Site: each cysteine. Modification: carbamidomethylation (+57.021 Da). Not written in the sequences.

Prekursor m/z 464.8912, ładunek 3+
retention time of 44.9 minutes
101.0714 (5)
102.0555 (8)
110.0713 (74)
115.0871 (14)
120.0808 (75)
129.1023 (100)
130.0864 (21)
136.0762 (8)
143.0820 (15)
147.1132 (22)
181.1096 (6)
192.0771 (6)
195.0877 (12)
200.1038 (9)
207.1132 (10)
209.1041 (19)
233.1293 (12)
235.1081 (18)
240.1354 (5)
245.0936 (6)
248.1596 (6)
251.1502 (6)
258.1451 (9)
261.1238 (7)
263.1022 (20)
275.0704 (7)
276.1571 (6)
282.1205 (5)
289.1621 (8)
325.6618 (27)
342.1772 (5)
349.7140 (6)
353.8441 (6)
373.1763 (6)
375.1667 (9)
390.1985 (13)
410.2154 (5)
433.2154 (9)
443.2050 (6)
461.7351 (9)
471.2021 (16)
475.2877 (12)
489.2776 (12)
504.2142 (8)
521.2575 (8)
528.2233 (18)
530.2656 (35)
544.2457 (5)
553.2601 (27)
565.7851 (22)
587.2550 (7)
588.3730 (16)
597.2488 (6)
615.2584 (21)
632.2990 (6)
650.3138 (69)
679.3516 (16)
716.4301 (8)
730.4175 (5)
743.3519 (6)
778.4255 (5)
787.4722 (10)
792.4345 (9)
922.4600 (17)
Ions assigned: 147.11 y1, 276.16 y2, 390.20 y3, 553.26 y4, 650.31 y5, 325.66 y5++, 922.46 y8, 461.74 y8++, 530.27 y9++, 353.84 y9+++, 565.79 y10++, 263.10 b2, 471.20 b4, 528.22 b5, 615.26 b6, 743.35 b7, 129.10 y1-H2O, 130.09 y1-NH3, 258.15 y2-H2O, 373.18 y3-NH3, 632.30 y5-H2O, 521.26 y9-H2O++, 245.09 b2-H2O, 597.25 b6-H2O, 235.11 a2, 443.21 a4, 587.26 a6, 181.11 int. AH-CO, 195.09 int. HG, 209.10 int. AH, 233.13 int. PY-CO, 261.12 int. PY, 282.12 int. HGS, 375.17 int. PYN, 410.22 int. HGSK, 504.21 int. PYNE, 102.06 imm E, 110.07 imm H, 120.08 imm F, 136.08 imm Y
Proposed sequence: [Formyl]-SFAHGSKPYNEK
ID confidence: 85%
Modified residues: formylation on the N-terminus
Molecular formula: C62H89N17O20
Calculated mass: 1391.6470 Da
Error: +3.4 ppm
Intensity explained: 79%
Backbone bonds with an ion: 10 of 11
Source protein: Large ribosomal subunit protein mL57 (MRPL15, P36523)
Precursor neutral mass: 1391.652 Da
Stretches of unproven order: S1-F2

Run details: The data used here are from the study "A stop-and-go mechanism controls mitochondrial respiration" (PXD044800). Sample: Saccharomyces cerevisiae. Sample details: material: mitochondria. Peptides were produced with trypsin as the protease. Recorded on Orbitrap Exploris 480.